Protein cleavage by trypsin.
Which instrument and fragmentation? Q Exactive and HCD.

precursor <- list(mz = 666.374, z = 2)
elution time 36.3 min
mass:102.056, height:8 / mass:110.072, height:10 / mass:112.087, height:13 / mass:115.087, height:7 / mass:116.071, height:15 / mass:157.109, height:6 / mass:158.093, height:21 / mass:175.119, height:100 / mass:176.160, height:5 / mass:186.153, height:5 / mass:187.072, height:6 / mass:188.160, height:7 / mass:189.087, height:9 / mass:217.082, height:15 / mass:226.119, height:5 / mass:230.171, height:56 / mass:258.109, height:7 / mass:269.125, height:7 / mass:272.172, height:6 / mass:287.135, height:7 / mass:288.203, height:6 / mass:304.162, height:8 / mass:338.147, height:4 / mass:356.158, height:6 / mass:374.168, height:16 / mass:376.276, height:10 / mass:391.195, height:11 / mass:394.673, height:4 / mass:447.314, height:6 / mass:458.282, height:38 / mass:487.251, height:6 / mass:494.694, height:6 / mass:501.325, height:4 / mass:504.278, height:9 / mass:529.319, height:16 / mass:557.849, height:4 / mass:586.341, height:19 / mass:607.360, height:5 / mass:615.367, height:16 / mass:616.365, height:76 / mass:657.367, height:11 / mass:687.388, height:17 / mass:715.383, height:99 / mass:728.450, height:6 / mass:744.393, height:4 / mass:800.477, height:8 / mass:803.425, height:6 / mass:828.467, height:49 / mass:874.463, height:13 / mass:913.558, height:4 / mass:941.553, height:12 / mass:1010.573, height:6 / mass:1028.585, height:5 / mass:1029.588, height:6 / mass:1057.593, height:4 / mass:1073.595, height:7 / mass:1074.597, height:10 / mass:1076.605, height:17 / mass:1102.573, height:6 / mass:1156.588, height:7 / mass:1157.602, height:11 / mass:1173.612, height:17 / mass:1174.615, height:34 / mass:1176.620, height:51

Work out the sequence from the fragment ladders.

Given a precursor m/z of 666.374 and a charge of 2+, the neutral mass equals 1330.733 Da.

y series from the C-terminal end, starting value H2O + H+ (19.018):
y1 175.119: +156.101 = R
y2 304.162: +129.043 = E
y3 391.195: +87.033 = S
y4 504.278: +113.083 = L/I
y 803.425: +299.147 = a mass that would fit L/I + W
y 874.463: +71.038 = A
Subtract the last y ion from the whole peptide (MH+): 457.28 = a mass that would fit D + L/I, or E + V, after taking off the terminal +229.16

The b-ion series, read from the N-terminus, with a start of 1.007 (one proton):
b 458.282: +457.275 = a mass that would fit D + L/I, or E + V, or M + P, after taking off the terminal +229.16
b 529.319: +71.037 = A
b 586.341: +57.022 = G
b 715.383: +129.042 = E
b 828.467: +113.084 = L/I
b 941.553: +113.086 = L/I
b 1028.585: +87.032 = S
The gap from the last b ion to the whole peptide (MH+, less water) is 285.15, which corresponds to a mass that would fit E + R, or V + W

Sequence with mass gaps: (457.275 Da)AGELLSER. L stands for leucine or isoleucine, which have the same mass.

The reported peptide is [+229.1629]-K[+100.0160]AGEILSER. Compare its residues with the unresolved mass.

457.275: [+229.1629]-K[+100.0160], 457.274 by calculation
Total: 1330.730 Da calculated, 1330.733 Da from the precursor.

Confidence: probable, 90%
What each peak is: 175.12 -> y1; 304.16 -> y2; 391.20 -> y3; 504.28 -> y4; 803.43 -> y7; 874.46 -> y8; 458.28 -> b1; 529.32 -> b2; 586.34 -> b3; 715.38 -> b4; 828.47 -> b5; 941.55 -> b6; 1028.59 -> b7; 157.11 -> y1-18; 158.09 -> y1-17; 287.14 -> y2-17; 374.17 -> y3-17; 487.25 -> y4-17; 1010.57 -> b7-18; 501.33 -> a2; 687.39 -> a4; 800.48 -> a5; 913.56 -> a6; 657.37 -> p-18^2+; 187.07 -> int(GE); 189.09 -> int(SE-28); 217.08 -> int(SE); 258.11 -> int(AGE); 102.06 -> imm. E; 112.09 -> imm. R-17; 230.17 -> tag ion